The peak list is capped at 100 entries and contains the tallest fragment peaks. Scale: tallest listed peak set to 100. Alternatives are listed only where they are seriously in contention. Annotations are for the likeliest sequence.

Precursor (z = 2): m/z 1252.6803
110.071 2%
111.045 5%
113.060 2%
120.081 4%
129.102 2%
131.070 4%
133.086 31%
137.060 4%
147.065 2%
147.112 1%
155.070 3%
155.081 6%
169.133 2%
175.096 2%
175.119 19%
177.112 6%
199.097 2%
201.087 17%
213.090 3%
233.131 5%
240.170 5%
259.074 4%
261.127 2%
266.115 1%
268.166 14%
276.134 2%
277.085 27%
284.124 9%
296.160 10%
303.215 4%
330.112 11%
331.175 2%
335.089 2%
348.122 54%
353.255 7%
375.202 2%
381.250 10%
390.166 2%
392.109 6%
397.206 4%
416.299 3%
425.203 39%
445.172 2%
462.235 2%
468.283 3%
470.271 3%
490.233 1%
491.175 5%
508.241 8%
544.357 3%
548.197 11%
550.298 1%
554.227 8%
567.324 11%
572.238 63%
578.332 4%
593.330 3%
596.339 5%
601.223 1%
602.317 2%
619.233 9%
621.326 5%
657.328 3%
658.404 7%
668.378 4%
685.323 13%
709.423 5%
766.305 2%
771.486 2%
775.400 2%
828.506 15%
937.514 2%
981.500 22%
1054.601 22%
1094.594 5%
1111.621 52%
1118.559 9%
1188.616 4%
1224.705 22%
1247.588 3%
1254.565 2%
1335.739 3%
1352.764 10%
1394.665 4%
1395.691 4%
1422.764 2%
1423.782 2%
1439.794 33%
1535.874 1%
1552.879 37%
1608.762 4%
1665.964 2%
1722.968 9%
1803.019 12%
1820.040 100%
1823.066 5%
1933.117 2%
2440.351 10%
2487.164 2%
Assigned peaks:
155.08: internal PG
175.12: y1
201.09: internal AE
233.13: internal M[Oxidation]L-CO
259.07: internal EM[Oxidation]-H2O
261.13: internal M[Oxidation]L
266.12: internal GPE-H2O
268.17: a3
277.09: internal EM[Oxidation]
284.12: internal GPE
296.16: b3
303.22: y2
330.11: internal AEM[Oxidation]-H2O
348.12: internal AEM[Oxidation]
381.25: internal LPGI
397.21: a4
416.30: y3
425.20: b4
468.28: internal PGILS
508.24: b5-CH4SO
544.36: y4
554.23: b5-H2O
572.24: b5
596.34: internal PGILSQ
621.33: b6-CH4SO
657.33: a6
658.40: y5
668.38: y12-NH3^2
685.32: b6
771.49: y6
775.40: b8-CH4SO
828.51: y7
1054.60: y9
1094.59: y10-NH3
1111.62: y10
1224.71: y11
1335.74: y12-NH3
1352.76: y12
1422.76: y13-NH3
1439.79: y13
1552.88: y14
1665.96: y15
1803.02: y17-NH3
1820.04: y17
1933.12: y18
Proposed sequence: [Gln->pyro-Glu]-QIAEM[Oxidation]LPGILSQLGPEGLNQLKR
Assignment confidence: 0.99
Other possibilities: nothing close
Elemental formula: C110H186N30O34S; Theoretical neutral mass: 2503.3468 Da; Precursor error: -0.3 ppm; Bond coverage: 18 of 22; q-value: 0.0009

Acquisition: The study covers Spodoptera frugiperda and Trichoplusia ni. The sample: strain: Sf21; material: cells; extract: tryptic peptides, high pH reversed-phase prefractionated; method: MaxQuant Andromeda peak list, HCD FTMS. Protease used: trypsin. Where isotope peaks gave a fragment's charge, it was converted to its singly charged m/z.